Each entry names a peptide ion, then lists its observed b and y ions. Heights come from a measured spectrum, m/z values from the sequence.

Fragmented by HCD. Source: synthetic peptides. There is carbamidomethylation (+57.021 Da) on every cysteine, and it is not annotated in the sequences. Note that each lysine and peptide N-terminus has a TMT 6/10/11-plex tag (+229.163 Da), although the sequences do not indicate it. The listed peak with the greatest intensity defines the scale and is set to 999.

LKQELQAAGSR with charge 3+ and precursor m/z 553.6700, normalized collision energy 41
1. m/z 175.119 intensidad 509 (y1)
2. m/z 262.151 intensidad 50 (y2)
3. m/z 319.172 intensidad 110 (y3)
4. m/z 343.254 intensidad 250 (b1)
5. m/z 350.760 intensidad 180 (b2^2)
6. m/z 390.210 intensidad 190 (y4)
7. m/z 414.789 intensidad 230 (b3^2)
8. m/z 461.247 intensidad 320 (y5)
9. m/z 479.310 intensidad 999 (b4^2)
10. m/z 535.852 intensidad 480 (b5^2)
11. m/z 589.305 intensidad 270 (y6)
12. m/z 599.882 intensidad 799 (b6^2)
13. m/z 635.400 intensidad 380 (b7^2)
14. m/z 658.878 intensidad 260 (y10^2)
15. m/z 670.919 intensidad 120 (b8^2)
16. m/z 699.429 intensidad 80 (b9^2)
17. m/z 700.512 intensidad 10 (b2)
18. m/z 702.389 intensidad 370 (y7)
19. m/z 742.945 intensidad 230 (b10^2)
20. m/z 831.432 intensidad 160 (y8)
21. m/z 957.613 intensidad 70 (b4)
22. m/z 959.490 intensidad 200 (y9)
23. m/z 1070.697 intensidad 40 (b5)
24. m/z 1316.748 intensidad 20 (y10)

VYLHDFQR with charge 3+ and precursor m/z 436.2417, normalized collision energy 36
1. m/z 175.119 intensidad 20 (y1)
2. m/z 303.178 intensidad 300 (y2)
3. m/z 329.239 intensidad 689 (b1)
4. m/z 351.670 intensidad 110 (y5^2)
5. m/z 429.240 intensidad 60 (b5^2)
6. m/z 450.246 intensidad 629 (y3)
7. m/z 492.302 intensidad 999 (b2)
8. m/z 565.273 intensidad 300 (y4)
9. m/z 605.386 intensidad 490 (b3)
10. m/z 702.332 intensidad 160 (y5)
11. m/z 815.416 intensidad 50 (y6)
12. m/z 978.479 intensidad 20 (y7)

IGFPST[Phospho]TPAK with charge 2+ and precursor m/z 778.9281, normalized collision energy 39
1. m/z 343.254 intensidad 529 (b1)
2. m/z 376.276 intensidad 669 (y1)
3. m/z 400.276 intensidad 929 (b2)
4. m/z 447.313 intensidad 120 (y2)
5. m/z 544.366 intensidad 999 (y3)
6. m/z 547.344 intensidad 969 (b3)
7. m/z 644.397 intensidad 40 (b4)
8. m/z 645.413 intensidad 300 (y4)
9. m/z 731.429 intensidad 70 (b5)

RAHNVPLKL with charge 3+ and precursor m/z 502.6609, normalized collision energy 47
1. m/z 132.102 intensidad 40 (y1)
2. m/z 193.639 intensidad 150 (b1^2)
3. m/z 297.687 intensidad 490 (b3^2)
4. m/z 354.709 intensidad 999 (b4^2)
5. m/z 386.271 intensidad 579 (b1)
6. m/z 404.243 intensidad 100 (b5^2)
7. m/z 452.769 intensidad 120 (b6^2)
8. m/z 457.308 intensidad 320 (b2)
9. m/z 489.360 intensidad 979 (y2)
10. m/z 509.311 intensidad 70 (b7^2)
11. m/z 594.367 intensidad 200 (b3)
12. m/z 602.444 intensidad 410 (y3)
13. m/z 699.497 intensidad 599 (y4)
14. m/z 708.410 intensidad 380 (b4)
15. m/z 807.479 intensidad 70 (b5)